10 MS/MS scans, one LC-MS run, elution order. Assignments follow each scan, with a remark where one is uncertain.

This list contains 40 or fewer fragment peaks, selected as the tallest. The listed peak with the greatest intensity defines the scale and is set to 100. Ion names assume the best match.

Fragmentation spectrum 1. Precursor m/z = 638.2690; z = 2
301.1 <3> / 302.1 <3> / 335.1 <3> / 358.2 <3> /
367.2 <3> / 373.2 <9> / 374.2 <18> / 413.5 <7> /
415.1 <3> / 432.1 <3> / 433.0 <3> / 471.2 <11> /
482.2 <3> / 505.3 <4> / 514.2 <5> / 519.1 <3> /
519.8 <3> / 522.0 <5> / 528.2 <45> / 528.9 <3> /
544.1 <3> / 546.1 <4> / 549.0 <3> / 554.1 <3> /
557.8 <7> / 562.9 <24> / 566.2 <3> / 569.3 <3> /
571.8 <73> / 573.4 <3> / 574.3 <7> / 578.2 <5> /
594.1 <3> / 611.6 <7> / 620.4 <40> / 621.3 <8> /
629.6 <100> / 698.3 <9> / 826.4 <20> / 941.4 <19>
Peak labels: 335.1 y3; 367.2 b1; 432.1 y4-H2O; 433.0 y4-NH3; 471.2 b6^2; 482.2 b2; 528.2 b7^2; 562.9 b8-H2O^2; 569.3 b3; 571.8 b8^2; 578.2 y5; 629.6 precursor-H2O^2; 698.3 b4; 826.4 b5; 941.4 b6
Ranked matches:
  [TMT6plex]-HDSEQDNSD - 99%

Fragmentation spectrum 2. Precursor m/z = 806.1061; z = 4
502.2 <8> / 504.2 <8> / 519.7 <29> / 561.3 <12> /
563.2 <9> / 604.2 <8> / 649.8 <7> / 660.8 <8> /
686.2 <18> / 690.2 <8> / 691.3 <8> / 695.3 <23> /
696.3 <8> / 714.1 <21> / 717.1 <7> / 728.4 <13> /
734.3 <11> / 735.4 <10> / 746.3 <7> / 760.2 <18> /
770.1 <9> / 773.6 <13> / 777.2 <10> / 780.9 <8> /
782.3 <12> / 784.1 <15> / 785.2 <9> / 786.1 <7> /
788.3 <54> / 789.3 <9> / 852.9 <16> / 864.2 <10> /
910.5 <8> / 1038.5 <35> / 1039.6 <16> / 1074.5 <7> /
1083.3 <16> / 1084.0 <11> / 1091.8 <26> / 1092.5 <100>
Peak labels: 504.2 y5; 561.3 y6; 563.2 y11^2; 649.8 b9^2; 691.3 y13^2; 695.3 b4; 696.3 b4 iso1; 746.3 y14-H2O^2; 782.3 b5; 784.1 y15^2; 910.5 b6; 1038.5 b7; 1039.6 b7 iso1; 1092.5 y20^2
Ranked matches:
  [TMT6plex]-QSSYSQQPYNN[Deamidated]QGQQQNM[Oxidation]ESSGSQGGR - 25%
  [TMT6plex]-QSSYSQQPYN[Deamidated]NQGQQQNM[Oxidation]ESSGSQGGR - 25%
  [TMT6plex]-QSSYSQQPYNNQGQ[Deamidated]QQNM[Oxidation]ESSGSQGGR - 10%
  [TMT6plex]-QSSYSQQPYNNQ[Deamidated]GQQQNM[Oxidation]ESSGSQGGR - 10%
The site of the modification is ambiguous.

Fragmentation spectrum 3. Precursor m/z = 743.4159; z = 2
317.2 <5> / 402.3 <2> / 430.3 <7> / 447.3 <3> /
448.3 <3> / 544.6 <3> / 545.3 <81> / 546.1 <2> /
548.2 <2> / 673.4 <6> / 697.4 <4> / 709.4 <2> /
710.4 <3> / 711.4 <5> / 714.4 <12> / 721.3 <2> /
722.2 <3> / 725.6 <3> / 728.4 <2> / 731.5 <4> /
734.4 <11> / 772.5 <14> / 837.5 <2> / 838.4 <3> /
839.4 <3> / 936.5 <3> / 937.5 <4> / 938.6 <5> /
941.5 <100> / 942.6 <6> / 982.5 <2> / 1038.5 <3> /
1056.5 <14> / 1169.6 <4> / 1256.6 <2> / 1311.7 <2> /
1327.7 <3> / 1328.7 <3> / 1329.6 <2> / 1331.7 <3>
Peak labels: 317.2 b1; 402.3 a2; 430.3 b2; 447.3 y4; 545.3 b3; 673.4 b5; 697.4 y7-NH3; 714.4 y7; 734.4 precursor-H2O^2; 772.5 b6; 941.5 y10; 942.6 y10 iso1; 982.5 b8; 1038.5 y11-H2O; 1056.5 y11; 1169.6 y12; 1311.7 b12
Ranked matches:
  [TMT6plex]-SLN[Deamidated]GAVPLGSNAR - 98%

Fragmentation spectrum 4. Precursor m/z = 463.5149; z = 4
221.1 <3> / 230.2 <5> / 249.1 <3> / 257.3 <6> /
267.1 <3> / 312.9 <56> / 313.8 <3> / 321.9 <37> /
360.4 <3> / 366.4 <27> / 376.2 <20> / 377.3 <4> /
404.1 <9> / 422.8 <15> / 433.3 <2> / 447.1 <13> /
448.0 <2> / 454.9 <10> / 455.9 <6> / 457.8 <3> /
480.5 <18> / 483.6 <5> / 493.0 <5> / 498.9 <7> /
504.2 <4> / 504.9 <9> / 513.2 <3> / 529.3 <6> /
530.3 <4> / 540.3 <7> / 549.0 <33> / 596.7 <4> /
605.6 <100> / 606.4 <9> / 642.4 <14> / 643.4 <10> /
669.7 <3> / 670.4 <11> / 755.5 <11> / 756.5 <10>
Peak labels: 321.9 y3^2 or b4^2; 366.4 y7^3; 376.2 y1; 377.3 y1 iso1; 404.1 y8^3; 422.8 y5^2; 447.1 b6^2; 480.5 y6^2; 529.3 b3; 549.0 y7^2; 605.6 b9^2 or y8^2; 642.4 y3 or b4; 755.5 b5
Ranked matches:
  [TMT6plex]-LSVLIHN[Deamidated]SDEHK[TMT6plex] - 85%

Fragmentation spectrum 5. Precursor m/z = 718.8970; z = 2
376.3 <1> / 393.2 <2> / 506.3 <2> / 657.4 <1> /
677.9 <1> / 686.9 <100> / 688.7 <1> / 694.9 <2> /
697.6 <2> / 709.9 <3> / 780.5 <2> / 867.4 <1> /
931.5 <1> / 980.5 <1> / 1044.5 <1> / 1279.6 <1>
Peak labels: 376.3 y1; 393.2 b1; 506.3 b2; 697.6 y4; 709.9 precursor-H2O^2
Ranked matches:
  [TMT6plex]-YLSM[Oxidation]FSSK[TMT6plex] - 90%

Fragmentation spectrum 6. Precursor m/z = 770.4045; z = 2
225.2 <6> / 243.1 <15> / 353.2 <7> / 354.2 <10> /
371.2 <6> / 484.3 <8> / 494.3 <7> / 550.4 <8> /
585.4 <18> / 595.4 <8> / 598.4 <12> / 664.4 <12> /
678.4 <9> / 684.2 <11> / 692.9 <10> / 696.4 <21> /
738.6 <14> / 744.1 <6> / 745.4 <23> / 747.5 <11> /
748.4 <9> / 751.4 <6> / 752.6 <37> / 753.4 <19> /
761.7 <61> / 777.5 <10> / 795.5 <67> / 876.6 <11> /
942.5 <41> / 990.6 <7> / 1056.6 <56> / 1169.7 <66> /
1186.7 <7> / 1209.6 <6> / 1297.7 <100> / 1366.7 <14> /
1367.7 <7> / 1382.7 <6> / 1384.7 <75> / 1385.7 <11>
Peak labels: 225.2 y2-H2O; 243.1 y2; 353.2 y3-H2O; 354.2 y3-NH3; 371.2 y3; 484.3 y4; 494.3 b2; 595.4 b3; 598.4 y5; 678.4 b4-H2O; 696.4 b4; 745.4 y6; 761.7 precursor-H2O^2; 777.5 b5-H2O; 795.5 b5; 942.5 b6; 1056.6 b7; 1169.7 b8; 1209.6 y10; 1297.7 b9; 1366.7 b10-H2O; 1384.7 b10; 1385.7 b10 iso1
Ranked matches:
  [TMT6plex]-TYTTVFNLQSH - 99%

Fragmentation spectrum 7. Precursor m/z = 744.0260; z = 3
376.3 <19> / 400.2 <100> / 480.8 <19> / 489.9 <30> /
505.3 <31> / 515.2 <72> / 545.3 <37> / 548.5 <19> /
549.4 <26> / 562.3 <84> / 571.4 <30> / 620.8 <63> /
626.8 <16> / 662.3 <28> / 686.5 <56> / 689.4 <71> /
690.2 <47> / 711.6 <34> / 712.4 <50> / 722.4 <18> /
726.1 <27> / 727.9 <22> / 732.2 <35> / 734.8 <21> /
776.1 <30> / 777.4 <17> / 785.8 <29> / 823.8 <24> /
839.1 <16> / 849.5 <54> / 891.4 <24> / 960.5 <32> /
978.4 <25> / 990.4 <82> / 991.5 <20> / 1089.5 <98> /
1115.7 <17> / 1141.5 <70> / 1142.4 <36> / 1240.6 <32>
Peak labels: 400.2 y3; 515.2 y4; 545.3 y10^2; 562.3 b9-H2O^2; 571.4 b9^2; 620.8 b10^2; 626.8 y11^2; 662.3 y5; 689.4 b5; 727.9 y13^2; 849.5 b15-H2O^2; 891.4 b7; 960.5 b8-H2O; 978.4 b8; 990.4 y9; 991.5 y9 iso1; 1089.5 y10; 1141.5 b9; 1142.4 b9 iso1; 1240.6 b10
Ranked matches:
  [TMT6plex]-AAFGISDSYVD[Dehydrated]GSSFDPQR - 50%
  [TMT6plex]-AAFGISDSYVDGS[Dehydrated]SFDPQR - 25%
  [TMT6plex]-AAFGISDSYVDGSS[Dehydrated]FDPQR - 10%
The site of the modification is ambiguous.

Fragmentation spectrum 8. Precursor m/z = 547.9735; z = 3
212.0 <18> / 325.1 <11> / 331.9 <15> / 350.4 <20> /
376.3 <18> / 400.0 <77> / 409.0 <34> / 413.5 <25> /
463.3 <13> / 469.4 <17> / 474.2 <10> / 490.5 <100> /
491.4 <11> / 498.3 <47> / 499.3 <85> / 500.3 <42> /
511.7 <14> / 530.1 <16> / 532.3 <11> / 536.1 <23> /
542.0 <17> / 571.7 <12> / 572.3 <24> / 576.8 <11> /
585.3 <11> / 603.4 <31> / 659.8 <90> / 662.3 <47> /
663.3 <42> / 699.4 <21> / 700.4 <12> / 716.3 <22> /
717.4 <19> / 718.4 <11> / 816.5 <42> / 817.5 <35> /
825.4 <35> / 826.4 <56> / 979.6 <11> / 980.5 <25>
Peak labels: 331.9 y5^2; 400.0 b6-H2O^2; 409.0 b6^2; 413.5 y6^2; 490.5 b7^2; 499.3 y4 or b3; 542.0 precursor-H2O^3; 571.7 y9^2 or b8^2; 662.3 y5; 699.4 b5-H2O; 700.4 b5-H2O iso1; 816.5 b6; 825.4 y6; 979.6 b7
Ranked matches:
  [TMT6plex]-VIGMSVYYPQVR isolated at M+1 - 70%

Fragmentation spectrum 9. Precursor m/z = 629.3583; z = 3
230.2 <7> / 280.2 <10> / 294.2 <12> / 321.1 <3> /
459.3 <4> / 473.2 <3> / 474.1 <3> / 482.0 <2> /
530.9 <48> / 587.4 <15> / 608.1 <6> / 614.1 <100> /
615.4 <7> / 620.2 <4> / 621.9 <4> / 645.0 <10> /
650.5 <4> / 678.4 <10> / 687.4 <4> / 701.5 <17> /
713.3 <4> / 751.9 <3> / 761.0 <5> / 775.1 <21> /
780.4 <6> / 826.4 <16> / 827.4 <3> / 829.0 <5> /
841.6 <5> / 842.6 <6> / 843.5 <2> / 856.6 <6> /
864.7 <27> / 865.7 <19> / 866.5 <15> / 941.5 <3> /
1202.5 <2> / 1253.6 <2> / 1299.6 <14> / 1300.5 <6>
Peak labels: 294.2 b1^2; 321.1 y2-NH3; 530.9 b6^2; 587.4 b1 or b7^2; 645.0 b8^2; 650.5 y11^2; 701.5 b9^2; 713.3 y5; 775.1 b10^2; 780.4 b4-H2O; 826.4 y6; 827.4 y6 iso1; 856.6 b11^2; 941.5 y7; 1202.5 y10; 1299.6 y11; 1300.5 y11 iso1
Ranked matches:
  [TMT6plex]-K[TMT6plex]PGGFDIS[Formyl]LFYR - 90%

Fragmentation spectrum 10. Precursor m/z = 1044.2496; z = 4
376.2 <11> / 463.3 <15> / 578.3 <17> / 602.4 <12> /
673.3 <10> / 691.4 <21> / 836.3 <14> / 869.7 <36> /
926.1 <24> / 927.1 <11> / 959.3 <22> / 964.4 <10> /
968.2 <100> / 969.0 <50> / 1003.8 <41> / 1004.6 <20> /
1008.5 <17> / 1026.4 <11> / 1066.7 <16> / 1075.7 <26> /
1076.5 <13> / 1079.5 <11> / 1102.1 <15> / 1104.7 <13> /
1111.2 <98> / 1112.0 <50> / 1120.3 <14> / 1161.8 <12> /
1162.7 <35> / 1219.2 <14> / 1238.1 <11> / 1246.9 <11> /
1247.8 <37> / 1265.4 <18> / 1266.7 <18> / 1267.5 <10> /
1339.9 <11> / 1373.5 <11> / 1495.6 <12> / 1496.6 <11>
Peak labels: 376.2 y1; 463.3 y2; 578.3 y3; 673.3 b4; 691.4 y4; 836.3 b5; 964.4 b7; 968.2 y16^2; 1003.8 y17^2; 1008.5 y7; 1075.7 b19-H2O^2; 1079.5 b8; 1104.7 y19^2; 1111.2 b20-H2O^2; 1120.3 b20^2; 1238.1 y22-H2O^2; 1265.4 b10; 1339.9 y24^2; 1495.6 b12; 1496.6 b12 iso1
Ranked matches:
  [TMT6plex]-GEEQYGADGETEGQGLDTTAPGLMGTEQLSTELDSK[TMT6plex] isolated at M+1 - 90%

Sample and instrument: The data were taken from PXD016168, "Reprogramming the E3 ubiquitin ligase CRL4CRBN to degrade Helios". The sample comes from Homo sapiens. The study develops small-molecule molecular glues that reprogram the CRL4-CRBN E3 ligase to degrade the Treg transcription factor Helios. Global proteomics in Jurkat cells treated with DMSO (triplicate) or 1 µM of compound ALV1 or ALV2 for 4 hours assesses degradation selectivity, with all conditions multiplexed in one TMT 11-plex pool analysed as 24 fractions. The sample: run type: fraction series; strain: Jurkat; material: cells; health: T-cell acute lymphoblastic leukemia cell line; time: 4 hours; tmt channels: vehicle (DMSO) x3, ALV1 1 µM, ALV2 1 µM; fraction: 4. Peptides were generated by digestion with trypsin. Instrument: Orbitrap Fusion Lumos (fragmentation by CID). Fragments were measured at unit resolution, so match them within 0.5 m/z.